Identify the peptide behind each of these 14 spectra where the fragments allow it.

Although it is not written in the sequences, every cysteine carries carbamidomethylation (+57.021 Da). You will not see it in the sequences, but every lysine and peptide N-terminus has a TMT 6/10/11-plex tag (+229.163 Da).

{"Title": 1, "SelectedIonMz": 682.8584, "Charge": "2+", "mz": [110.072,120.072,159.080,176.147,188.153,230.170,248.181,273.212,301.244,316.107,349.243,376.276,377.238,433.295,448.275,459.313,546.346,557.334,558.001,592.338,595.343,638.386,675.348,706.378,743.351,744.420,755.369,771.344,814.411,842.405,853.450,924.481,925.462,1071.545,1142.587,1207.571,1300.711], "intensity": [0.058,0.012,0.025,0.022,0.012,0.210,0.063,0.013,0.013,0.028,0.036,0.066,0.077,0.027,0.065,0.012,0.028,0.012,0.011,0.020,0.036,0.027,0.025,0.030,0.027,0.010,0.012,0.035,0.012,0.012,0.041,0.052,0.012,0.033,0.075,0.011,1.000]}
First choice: FAFCSM[+15.9949]K - 90%
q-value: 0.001
Peak labels:
- 230.170: whole tag
- 349.243: a1
- 376.276: y1
- 377.238: b1
- 448.275: b2
- 459.313: y2-CH4SO
- 546.346: y3-CH4SO
- 592.338: y3-H2O
- 595.343: b3
- 706.378: y4-CH4SO
- 755.369: b4
- 814.411: a5
- 842.405: b5
- 924.481: y6-CH4SO

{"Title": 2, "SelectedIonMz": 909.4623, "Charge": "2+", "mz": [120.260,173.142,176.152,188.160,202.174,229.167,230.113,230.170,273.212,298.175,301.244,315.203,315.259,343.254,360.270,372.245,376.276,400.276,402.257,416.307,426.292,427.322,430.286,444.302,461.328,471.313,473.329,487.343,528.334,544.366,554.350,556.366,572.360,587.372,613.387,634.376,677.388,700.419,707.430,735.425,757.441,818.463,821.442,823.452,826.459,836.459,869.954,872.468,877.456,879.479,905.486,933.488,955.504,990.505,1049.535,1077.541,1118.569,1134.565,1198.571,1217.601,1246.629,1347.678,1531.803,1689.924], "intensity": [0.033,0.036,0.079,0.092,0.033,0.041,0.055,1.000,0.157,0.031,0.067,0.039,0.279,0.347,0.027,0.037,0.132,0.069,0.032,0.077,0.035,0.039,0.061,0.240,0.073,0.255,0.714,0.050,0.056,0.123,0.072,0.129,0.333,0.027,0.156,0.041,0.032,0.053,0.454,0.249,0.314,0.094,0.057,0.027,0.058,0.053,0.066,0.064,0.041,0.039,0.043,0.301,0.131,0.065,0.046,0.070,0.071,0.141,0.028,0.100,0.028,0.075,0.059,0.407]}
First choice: LTQYM[+15.9949]DGSGM[+15.9949]PK - 99%
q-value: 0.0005
Peak labels:
- 230.170: whole tag
- 315.259: a1
- 343.254: b1
- 376.276: y1
- 416.307: a2
- 426.292: b2-H2O
- 444.302: b2
- 473.329: y2
- 544.366: a3
- 554.350: b3-H2O
- 556.366: y3-CH4SO
- 572.360: b3
- 613.387: y4-CH4SO
- 677.388: y4
- 700.419: y5-CH4SO
- 707.430: a4
- 735.425: b4
- 757.441: y6-CH4SO
- 818.463: b5-CH4SO
- 821.442: y6
- 872.468: y7-CH4SO
- 933.488: b6-CH4SO
- 990.505: b7-CH4SO
- 1077.541: b8-CH4SO
- 1134.565: b9-CH4SO
- 1198.571: b9

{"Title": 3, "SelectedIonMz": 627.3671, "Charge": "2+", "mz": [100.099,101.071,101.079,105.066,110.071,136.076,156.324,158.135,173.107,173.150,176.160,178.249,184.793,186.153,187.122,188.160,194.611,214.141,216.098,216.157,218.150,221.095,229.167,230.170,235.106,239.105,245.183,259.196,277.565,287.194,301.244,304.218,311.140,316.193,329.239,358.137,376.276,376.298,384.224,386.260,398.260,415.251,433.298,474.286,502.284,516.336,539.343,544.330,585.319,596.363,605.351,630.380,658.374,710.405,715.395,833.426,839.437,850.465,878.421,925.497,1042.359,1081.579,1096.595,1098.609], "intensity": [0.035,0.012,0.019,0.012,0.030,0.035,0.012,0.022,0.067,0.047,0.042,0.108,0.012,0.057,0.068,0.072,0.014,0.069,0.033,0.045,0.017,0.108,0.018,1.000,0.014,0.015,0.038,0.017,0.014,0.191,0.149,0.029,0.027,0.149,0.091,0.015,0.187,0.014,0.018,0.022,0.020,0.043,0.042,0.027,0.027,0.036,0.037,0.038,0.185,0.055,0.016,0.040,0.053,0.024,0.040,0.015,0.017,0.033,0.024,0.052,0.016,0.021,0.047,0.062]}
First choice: VSQNGYK - 98%
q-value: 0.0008
Peak labels:
- 101.071: imm. Q
- 136.076: imm. Y
- 230.170: whole tag
- 301.244: a1
- 329.239: b1
- 376.276: y1
- 398.260: b2-H2O
- 516.336: a3
- 539.343: y2
- 544.330: b3
- 596.363: y3
- 630.380: a4
- 658.374: b4
- 710.405: y4
- 715.395: b5
- 925.497: y6

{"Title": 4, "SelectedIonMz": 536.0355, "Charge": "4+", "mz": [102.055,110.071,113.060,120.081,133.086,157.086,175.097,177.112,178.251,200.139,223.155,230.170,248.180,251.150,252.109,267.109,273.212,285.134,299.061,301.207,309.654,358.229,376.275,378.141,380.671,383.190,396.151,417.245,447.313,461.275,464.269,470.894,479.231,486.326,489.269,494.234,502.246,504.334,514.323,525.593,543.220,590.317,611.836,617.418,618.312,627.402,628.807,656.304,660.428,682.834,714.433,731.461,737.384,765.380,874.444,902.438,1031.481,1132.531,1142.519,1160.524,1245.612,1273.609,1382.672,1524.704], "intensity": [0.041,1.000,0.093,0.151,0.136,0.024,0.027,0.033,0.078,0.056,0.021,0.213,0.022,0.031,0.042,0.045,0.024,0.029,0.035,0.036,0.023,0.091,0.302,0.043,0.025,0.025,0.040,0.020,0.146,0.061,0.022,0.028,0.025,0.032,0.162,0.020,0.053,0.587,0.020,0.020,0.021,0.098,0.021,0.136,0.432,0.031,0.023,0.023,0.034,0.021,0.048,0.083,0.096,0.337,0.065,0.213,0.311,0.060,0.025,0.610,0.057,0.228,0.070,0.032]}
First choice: AGMEFHEELHNLGAK - 99%
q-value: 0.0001
Peak labels:
- 102.055: imm. E
- 110.071: imm. H
- 120.081: imm. F
- 223.155: internal LH-CO
- 230.170: whole tag
- 251.150: internal LH
- 252.109: internal HN
- 267.109: internal HE
- 273.212: a1
- 285.134: internal FH
- 301.207: b1
- 358.229: b2
- 376.275: y1
- 378.141: internal HEE-H2O
- 396.151: internal HEE
- 447.313: y2
- 461.275: a3
- 470.894: b10+++
- 486.326: y3-H2O
- 489.269: b3
- 494.234: internal ELHN
- 504.334: y3
- 543.220: internal EFHE
- 590.317: a4
- 611.836: y9-NH3++
- 617.418: y4
- 618.312: b4
- 714.433: y5-NH3
- 731.461: y5
- 737.384: a5
- 765.380: b5
- 874.444: a6
- 902.438: b6
- 1031.481: b7
- 1132.531: a8
- 1142.519: b8-H2O
- 1160.524: b8
- 1245.612: a9
- 1273.609: b9
- 1524.704: b11

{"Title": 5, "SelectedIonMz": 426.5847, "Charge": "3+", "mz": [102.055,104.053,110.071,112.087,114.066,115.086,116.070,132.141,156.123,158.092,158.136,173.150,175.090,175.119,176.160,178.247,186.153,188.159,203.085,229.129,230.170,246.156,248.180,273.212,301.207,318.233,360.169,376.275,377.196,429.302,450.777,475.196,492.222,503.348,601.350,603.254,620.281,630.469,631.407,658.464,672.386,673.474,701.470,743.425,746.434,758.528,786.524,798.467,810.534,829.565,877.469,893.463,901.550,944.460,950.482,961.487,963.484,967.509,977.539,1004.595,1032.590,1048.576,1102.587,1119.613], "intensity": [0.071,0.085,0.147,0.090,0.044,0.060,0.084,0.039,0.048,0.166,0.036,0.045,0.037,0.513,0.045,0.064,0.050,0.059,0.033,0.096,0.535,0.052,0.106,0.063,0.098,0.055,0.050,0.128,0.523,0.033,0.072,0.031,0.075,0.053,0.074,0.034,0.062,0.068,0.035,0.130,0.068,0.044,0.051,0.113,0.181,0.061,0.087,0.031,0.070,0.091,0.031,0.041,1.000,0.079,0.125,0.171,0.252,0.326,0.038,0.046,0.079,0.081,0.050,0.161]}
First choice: AKQDMAR - 99%
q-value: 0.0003
Peak labels:
- 104.053: imm. M
- 112.087: imm. R-NH3
- 158.092: y1-NH3
- 175.090: internal MA-CO
- 175.119: y1
- 203.085: internal MA
- 229.129: y2-NH3
- 230.170: whole tag
- 246.156: y2
- 273.212: a1
- 301.207: b1
- 360.169: y3-NH3
- 377.196: y3
- 475.196: y4-NH3
- 492.222: y4
- 601.350: internal KQD
- 603.254: y5-NH3
- 620.281: y5
- 630.469: a2
- 658.464: b2
- 758.528: a3
- 786.524: b3
- 901.550: b4
- 977.539: y6
- 1004.595: a5
- 1032.590: b5

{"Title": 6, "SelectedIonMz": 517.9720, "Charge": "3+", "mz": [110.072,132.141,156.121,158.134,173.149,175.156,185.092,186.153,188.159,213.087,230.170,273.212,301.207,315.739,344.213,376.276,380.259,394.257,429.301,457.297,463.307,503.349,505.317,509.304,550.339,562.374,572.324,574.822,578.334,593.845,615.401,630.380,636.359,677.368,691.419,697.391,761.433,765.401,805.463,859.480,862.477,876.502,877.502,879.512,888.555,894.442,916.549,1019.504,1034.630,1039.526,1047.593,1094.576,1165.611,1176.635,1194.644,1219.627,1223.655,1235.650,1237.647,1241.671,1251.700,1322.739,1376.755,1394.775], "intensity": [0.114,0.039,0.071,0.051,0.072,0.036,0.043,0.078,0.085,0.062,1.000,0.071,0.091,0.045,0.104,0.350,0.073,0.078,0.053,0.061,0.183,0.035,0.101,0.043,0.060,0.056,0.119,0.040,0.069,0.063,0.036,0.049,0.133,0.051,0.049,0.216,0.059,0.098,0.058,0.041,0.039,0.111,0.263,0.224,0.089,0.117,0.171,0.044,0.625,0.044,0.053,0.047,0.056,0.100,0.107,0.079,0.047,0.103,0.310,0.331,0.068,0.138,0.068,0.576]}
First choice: AKEEMEK - 99%
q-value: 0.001
Peak labels:
- 230.170: whole tag
- 273.212: a1
- 301.207: b1
- 376.276: y1
- 394.257: b3++
- 505.317: y2
- 636.359: y3
- 765.401: y4
- 888.555: a4
- 894.442: y5
- 916.549: b4
- 1047.593: b5
- 1176.635: b6
- 1251.700: y6

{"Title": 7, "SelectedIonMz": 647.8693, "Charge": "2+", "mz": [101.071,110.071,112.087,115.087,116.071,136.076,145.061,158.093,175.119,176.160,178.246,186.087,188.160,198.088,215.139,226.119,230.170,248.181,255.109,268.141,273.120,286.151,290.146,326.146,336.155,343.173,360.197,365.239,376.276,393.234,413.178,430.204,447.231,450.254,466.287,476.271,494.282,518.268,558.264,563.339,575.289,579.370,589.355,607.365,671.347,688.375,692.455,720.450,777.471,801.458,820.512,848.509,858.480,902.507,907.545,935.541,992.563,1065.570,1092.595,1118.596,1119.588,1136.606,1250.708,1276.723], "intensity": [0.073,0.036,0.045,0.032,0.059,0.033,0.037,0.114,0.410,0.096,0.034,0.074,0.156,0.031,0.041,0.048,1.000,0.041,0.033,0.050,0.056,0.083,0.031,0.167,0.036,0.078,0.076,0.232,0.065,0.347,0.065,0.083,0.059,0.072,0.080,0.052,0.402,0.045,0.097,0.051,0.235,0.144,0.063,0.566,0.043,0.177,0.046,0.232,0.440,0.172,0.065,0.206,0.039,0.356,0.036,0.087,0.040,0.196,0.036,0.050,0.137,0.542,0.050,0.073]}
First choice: TYILSANQR - 65% / YTISLANQR - 10%
Peak labels (first sequence):
- 101.071: imm. Q
- 112.087: imm. R-NH3
- 136.076: imm. Y
- 158.093: y1-NH3
- 175.119: y1
- 230.170: whole tag
- 255.109: internal SAN-H2O
- 273.120: internal SAN
- 286.151: y2-NH3
- 466.287: a2
- 476.271: b2-H2O
- 494.282: b2
- 558.264: y5-NH3
- 575.289: y5
- 579.370: a3
- 589.355: b3-H2O
- 607.365: b3
- 671.347: y6-NH3
- 688.375: y6
- 692.455: a4
- 720.450: b4
- 801.458: y7
- 992.563: b7

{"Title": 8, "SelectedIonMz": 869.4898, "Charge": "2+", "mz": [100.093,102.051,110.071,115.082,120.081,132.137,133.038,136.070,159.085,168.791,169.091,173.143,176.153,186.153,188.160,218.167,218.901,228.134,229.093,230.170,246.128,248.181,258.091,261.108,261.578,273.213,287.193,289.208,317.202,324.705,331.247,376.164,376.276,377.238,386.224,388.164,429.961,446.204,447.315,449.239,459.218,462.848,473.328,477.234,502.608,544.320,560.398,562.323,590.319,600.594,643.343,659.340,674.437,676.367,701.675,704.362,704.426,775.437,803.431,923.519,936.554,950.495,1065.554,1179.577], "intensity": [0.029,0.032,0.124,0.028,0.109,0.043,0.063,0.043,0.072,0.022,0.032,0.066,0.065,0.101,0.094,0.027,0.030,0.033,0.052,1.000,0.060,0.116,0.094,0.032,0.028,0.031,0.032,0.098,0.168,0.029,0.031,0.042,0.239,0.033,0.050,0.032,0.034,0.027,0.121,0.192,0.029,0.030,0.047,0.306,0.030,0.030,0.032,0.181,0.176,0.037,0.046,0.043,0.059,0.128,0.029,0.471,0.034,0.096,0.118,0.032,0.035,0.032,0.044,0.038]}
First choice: SCLNVFNNLAK - 99%
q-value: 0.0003
Peak labels:
- 120.081: imm. F
- 228.134: internal LN
- 229.093: internal NN
- 230.170: whole tag
- 289.208: a1
- 317.202: b1
- 376.164: internal FNN
- 376.276: y1
- 388.164: internal CLN
- 447.315: y2
- 449.239: a2
- 477.234: b2
- 560.398: y3
- 562.323: a3
- 590.319: b3
- 674.437: y4
- 676.367: a4
- 704.362: b4
- 775.437: a5
- 803.431: b5
- 950.495: b6

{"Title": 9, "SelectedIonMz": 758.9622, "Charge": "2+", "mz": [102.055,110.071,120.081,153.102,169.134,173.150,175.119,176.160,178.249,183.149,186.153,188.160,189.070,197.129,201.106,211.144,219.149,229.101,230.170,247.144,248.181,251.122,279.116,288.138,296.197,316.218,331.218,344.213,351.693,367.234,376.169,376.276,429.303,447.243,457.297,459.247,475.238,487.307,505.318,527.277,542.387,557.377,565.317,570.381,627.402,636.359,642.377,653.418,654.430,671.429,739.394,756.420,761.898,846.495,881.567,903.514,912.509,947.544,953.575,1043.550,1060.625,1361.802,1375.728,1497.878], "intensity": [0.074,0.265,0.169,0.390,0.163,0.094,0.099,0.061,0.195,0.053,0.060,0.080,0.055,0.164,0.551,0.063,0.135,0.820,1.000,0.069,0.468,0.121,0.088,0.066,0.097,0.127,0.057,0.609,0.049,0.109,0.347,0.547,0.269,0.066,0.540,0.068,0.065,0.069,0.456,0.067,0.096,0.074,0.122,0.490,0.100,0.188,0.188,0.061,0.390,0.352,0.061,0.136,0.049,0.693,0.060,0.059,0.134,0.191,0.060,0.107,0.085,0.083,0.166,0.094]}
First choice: NLLTPLMEK - 99%
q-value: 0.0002
Peak labels:
- 102.055: imm. E
- 230.170: whole tag
- 316.218: a1
- 344.213: b1
- 376.276: y1
- 429.303: a2
- 457.297: b2
- 487.307: y2-H2O
- 505.318: y2
- 542.387: a3
- 570.381: b3
- 636.359: y3
- 653.418: b4-H2O
- 671.429: b4
- 846.495: y5
- 881.567: b6
- 947.544: y6
- 1060.625: y7

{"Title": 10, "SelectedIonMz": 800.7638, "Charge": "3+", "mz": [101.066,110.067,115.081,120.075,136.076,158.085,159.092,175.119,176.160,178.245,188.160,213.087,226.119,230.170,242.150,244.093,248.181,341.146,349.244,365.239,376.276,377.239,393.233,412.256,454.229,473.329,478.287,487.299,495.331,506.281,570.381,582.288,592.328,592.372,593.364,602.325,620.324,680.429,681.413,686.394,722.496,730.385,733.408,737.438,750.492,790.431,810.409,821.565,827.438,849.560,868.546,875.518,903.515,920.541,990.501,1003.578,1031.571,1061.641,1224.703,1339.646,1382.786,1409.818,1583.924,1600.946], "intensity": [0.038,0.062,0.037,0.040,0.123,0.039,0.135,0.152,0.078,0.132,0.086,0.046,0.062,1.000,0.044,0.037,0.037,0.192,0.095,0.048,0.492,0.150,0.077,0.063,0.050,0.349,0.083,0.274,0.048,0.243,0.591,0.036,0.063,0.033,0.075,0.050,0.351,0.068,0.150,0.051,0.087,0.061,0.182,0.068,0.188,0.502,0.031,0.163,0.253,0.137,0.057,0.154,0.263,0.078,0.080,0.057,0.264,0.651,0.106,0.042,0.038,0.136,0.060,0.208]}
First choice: YKVPDYWYPQDLQAR - 99%
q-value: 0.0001
Peak labels:
- 136.076: imm. Y
- 159.092: imm. W
- 175.119: y1
- 230.170: whole tag
- 341.146: internal PQD
- 365.239: a1
- 393.233: b1
- 454.229: internal PQDL
- 487.299: y4
- 582.288: internal PQDLQ
- 602.325: y5
- 722.496: a2
- 730.385: y6
- 750.492: b2
- 810.409: y7-NH3
- 821.565: a3
- 827.438: y7
- 849.560: b3
- 990.501: y8
- 1061.641: b5
- 1224.703: b6
- 1339.646: y10

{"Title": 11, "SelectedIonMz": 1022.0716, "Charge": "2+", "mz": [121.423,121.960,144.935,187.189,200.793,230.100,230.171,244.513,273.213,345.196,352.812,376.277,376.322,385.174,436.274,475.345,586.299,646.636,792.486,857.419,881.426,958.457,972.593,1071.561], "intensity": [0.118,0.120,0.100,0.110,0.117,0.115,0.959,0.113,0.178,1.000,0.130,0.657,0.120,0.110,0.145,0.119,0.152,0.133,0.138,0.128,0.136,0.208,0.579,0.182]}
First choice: DPGSVGDTIPSAELVK - 90%
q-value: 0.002
Peak labels:
- 230.171: whole tag
- 345.196: b1
- 376.277: y1
- 385.174: internal PSAE
- 475.345: y2
- 586.299: b4
- 857.419: b7
- 958.457: b8
- 972.593: y7
- 1071.561: b9

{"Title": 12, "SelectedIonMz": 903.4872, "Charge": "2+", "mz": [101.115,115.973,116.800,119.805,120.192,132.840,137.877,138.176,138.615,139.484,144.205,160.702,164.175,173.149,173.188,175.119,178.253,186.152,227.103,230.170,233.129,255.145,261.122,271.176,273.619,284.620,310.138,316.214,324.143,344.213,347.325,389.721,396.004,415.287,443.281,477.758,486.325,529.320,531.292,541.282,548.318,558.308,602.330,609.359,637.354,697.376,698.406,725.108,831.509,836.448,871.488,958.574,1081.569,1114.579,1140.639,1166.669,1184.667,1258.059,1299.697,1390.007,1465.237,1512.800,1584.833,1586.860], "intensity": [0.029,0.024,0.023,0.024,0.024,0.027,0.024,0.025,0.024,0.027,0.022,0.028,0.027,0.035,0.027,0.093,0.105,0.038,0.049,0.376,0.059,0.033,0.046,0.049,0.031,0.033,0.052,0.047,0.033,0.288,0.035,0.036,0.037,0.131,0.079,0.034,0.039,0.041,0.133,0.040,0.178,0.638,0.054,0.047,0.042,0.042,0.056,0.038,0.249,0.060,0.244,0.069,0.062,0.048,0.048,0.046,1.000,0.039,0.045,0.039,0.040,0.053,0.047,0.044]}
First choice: NVDPETM[+15.9949]LLPYLR - 90%
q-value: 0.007
Peak labels:
- 175.119: y1
- 230.170: whole tag
- 271.176: y2-NH3
- 316.214: a1
- 344.213: b1
- 415.287: a2
- 443.281: b2
- 531.292: y4-NH3
- 541.282: b3-NH3
- 548.318: y4
- 558.308: b3
- 637.354: b4-H2O
- 871.488: prec-CH4SO++
- 958.574: y8-CH4SO
- 1081.569: b8-CH4SO
- 1184.667: y10-CH4SO
- 1299.697: y11-CH4SO

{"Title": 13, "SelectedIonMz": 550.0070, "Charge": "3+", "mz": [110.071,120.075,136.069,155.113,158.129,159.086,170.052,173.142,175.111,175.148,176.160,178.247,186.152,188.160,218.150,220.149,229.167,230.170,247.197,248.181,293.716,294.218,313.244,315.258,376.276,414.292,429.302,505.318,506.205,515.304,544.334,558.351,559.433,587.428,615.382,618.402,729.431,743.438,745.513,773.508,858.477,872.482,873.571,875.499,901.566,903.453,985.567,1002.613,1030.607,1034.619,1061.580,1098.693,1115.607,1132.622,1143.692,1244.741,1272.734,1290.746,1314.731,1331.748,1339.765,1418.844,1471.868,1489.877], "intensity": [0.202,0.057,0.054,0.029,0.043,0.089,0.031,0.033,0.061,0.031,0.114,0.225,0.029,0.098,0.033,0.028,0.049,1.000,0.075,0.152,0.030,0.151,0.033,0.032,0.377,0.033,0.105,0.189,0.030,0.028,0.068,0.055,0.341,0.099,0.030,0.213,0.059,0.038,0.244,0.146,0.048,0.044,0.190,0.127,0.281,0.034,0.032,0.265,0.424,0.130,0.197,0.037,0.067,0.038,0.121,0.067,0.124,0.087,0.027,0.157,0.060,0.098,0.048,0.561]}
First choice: KWQELEK - 99%
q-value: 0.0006
Peak labels:
- 230.170: whole tag
- 294.218: b1++
- 376.276: y1
- 505.318: y2
- 544.334: prec-NH3+++
- 559.433: a1
- 587.428: b1
- 618.402: y3
- 729.431: y4-H2O
- 745.513: a2
- 773.508: b2
- 858.477: y5-NH3
- 873.571: a3
- 875.499: y5
- 901.566: b3
- 1002.613: a4
- 1030.607: b4
- 1061.580: y6
- 1143.692: b5
- 1244.741: a6
- 1272.734: b6

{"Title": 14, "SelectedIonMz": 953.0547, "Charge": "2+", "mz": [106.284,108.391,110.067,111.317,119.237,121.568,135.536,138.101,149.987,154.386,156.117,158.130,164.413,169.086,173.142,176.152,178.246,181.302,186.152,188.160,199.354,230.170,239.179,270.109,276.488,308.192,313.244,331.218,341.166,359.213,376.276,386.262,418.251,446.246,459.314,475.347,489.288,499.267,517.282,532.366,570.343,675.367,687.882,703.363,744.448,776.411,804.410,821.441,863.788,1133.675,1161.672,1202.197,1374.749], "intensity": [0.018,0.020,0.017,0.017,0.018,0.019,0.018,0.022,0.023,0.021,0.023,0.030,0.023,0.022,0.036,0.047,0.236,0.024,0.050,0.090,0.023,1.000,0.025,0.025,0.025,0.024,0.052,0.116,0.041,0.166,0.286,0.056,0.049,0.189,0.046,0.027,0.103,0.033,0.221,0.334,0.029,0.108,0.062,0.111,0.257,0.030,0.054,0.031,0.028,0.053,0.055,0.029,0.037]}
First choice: ESAWTKPDGVK - 99%
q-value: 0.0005
Peak labels:
- 230.170: whole tag
- 270.109: internal PDG
- 331.218: a1
- 359.213: b1
- 376.276: y1
- 418.251: a2
- 446.246: b2
- 459.314: internal TK
- 475.347: y2
- 489.288: a3
- 499.267: b3-H2O
- 517.282: b3
- 532.366: y3
- 570.343: internal KPD
- 675.367: a4
- 703.363: b4
- 744.448: y5
- 776.411: a5
- 804.410: b5
- 1133.675: a6
- 1161.672: b6

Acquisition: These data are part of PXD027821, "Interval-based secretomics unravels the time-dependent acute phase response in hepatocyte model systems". Species sampled: Homo sapiens. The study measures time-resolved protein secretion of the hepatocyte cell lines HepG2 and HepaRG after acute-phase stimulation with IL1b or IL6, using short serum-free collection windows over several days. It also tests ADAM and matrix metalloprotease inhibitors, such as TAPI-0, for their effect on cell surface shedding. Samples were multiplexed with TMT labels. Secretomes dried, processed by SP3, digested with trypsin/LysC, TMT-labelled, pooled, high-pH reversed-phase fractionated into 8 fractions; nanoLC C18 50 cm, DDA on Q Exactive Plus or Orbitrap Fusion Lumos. Digestion was done with trypsin.